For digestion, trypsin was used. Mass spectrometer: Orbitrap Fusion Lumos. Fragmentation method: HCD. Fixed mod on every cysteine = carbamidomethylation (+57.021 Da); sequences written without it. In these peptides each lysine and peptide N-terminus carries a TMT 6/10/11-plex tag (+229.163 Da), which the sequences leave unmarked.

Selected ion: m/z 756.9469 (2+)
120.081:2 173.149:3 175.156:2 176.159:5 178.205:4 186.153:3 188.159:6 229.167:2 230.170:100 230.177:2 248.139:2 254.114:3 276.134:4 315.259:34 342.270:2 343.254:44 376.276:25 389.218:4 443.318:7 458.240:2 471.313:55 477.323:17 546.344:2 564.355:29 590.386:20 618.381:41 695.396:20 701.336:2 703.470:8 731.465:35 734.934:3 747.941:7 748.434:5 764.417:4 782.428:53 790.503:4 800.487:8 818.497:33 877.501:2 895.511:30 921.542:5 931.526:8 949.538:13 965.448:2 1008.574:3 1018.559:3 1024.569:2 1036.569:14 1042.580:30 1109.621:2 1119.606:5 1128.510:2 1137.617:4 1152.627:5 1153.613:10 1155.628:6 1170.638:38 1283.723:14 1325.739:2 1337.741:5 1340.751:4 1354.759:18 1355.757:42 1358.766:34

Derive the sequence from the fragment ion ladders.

The 2+ precursor ion, m/z 756.9469, has neutral mass 1511.879 Da.

y ladder from the C-terminus, baseline water + proton = 19.018:
y1 376.276: +357.258 = K(+229.16)
y2 477.323: +101.047 = T
y3 564.355: +87.032 = S
y4 695.396: +131.041 = M
y5 782.428: +87.032 = S
y6 895.511: +113.083 = L/I
y7 1042.580: +147.069 = F
y8 1170.638: +128.058 = Q
From the final y ion to the full peptide (MH+): 342.25 = L/I with the terminal +229.16

The b-ion series, read from the N-terminus, with a start of 1.007 (one proton):
b1 343.254: +342.247 = L/I with the terminal +229.16
b2 471.313: +128.059 = Q
b3 618.381: +147.068 = F
b4 731.465: +113.084 = L/I
b5 818.497: +87.032 = S
b6 949.538: +131.041 = M
b7 1036.569: +87.031 = S
b8 1137.617: +101.048 = T
Beyond the last b ion, up to the whole peptide (MH+, less water): 357.26 = K(+229.16)

Match = IQFLSMSTK, mass (calc.) = 1511.879 Da. The masses do not tell L from I, so that choice is not read from the ladders.

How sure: 0.99
Peak labels:
imm F	120.081
tag ion	230.170
int(QF-CO)	248.139
int(QF)	276.134
a1	315.259
b1	343.254
y1	376.276
int(QFL)	389.218
a2	443.318
b2	471.313
y2	477.323
y3-H2O	546.344
y3	564.355
a3	590.386
b3	618.381
y4	695.396
a4	703.470
b4	731.465
parent-H2O^2	747.941
parent-NH3^2	748.434
y5-H2O	764.417
y5	782.428
a5	790.503
b5-H2O	800.487
b5	818.497
y6-H2O	877.501
y6	895.511
a6	921.542
b6-H2O	931.526
b6	949.538
a7	1008.574
b7-H2O	1018.559
y7-H2O	1024.569
b7	1036.569
y7	1042.580
a8	1109.621
b8-H2O	1119.606
b8	1137.617
y8-H2O	1152.627
y8-NH3	1153.613
y8	1170.638